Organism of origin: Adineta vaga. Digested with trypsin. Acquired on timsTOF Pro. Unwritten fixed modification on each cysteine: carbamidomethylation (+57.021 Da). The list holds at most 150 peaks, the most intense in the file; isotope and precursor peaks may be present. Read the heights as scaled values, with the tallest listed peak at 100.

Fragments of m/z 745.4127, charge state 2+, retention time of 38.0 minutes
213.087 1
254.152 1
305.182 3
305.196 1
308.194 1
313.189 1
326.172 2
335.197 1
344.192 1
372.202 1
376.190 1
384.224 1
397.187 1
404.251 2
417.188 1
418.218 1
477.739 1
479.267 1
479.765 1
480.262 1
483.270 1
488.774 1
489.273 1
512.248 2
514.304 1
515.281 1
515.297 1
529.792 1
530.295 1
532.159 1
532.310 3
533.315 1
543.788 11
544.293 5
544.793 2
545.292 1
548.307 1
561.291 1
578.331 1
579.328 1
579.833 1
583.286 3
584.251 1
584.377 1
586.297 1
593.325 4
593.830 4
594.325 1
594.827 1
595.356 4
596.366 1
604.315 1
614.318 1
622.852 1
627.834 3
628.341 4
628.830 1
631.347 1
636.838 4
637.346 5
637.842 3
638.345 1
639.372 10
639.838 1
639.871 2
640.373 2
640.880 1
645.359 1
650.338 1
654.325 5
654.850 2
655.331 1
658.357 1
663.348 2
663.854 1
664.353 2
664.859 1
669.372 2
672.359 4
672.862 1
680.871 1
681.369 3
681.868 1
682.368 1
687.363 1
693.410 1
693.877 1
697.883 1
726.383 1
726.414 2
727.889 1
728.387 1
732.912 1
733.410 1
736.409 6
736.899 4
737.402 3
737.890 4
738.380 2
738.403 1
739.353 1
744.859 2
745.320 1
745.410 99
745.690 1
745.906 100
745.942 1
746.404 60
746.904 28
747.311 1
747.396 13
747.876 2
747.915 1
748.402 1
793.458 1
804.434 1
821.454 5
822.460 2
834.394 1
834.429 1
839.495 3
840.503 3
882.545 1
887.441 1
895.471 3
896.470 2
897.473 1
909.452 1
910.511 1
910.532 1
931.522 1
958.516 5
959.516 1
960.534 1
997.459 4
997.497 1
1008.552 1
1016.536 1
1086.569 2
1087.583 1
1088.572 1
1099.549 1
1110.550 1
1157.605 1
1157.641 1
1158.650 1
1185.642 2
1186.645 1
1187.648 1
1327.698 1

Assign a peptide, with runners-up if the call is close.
{"PDLIRPEHQVSAK": "99%"}

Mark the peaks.
y3: 305.18
y4: 404.25
y5: 532.31
y6: 669.37
y8: 895.47
y11^2: 639.37
b2: 213.09
b3: 326.17
b5: 595.36
b7: 821.45
b8: 958.52
b8^2: 479.77
b9: 1086.57
b9^2: 543.79
b10: 1185.64
b10^2: 593.33
b11^2: 636.84
b12^2: 672.36
y5-H2O: 514.30
y5-NH3: 515.28
b5-NH3: 578.33
b7-NH3: 804.43
b11-H2O^2: 627.83
b12-H2O^2: 663.35
a7: 793.46
a10: 1157.64
p-H2O^2: 736.41
p-NH3^2: 736.90
p^2: 745.41
b8^2 iso1: 480.26
y5 iso1: 533.32
b9^2 iso1: 544.29
b9^2 iso2: 544.79
b9^2 iso3: 545.29
b10^2 iso1: 593.83
b11-H2O^2 iso1: 628.34
b11^2 iso1: 637.35
b11^2 iso2: 637.84
b11^2 iso3: 638.35
y11^2 iso1: 639.87
y11^2 iso2: 640.37
y11^2 iso3: 640.88
b12-H2O^2 iso1: 663.85
b12-H2O^2 iso2: 664.35
b12-H2O^2 iso3: 664.86
b12^2 iso1: 672.86
p-NH3^2 iso1: 737.40
p^2 iso1: 745.91
p^2 iso2: 746.40
p^2 iso3: 746.90
b7 iso1: 822.46
y8 iso1: 896.47
y8 iso2: 897.47
b8 iso1: 959.52
a10 iso1: 1158.65
b10 iso1: 1186.65
b10 iso2: 1187.65

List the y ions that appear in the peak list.
y3, y4, y5, y6, y8 and y11.

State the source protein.
Nucleolar complex protein 2 homolog (EDS130_LOCUS32227, A0A815FYI8, Adineta ricciae), residues 619 to 631; it is shared, with other genes numbering 3.

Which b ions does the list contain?
b2, b3, b5, b7, b8, b9, b10, b11 and b12.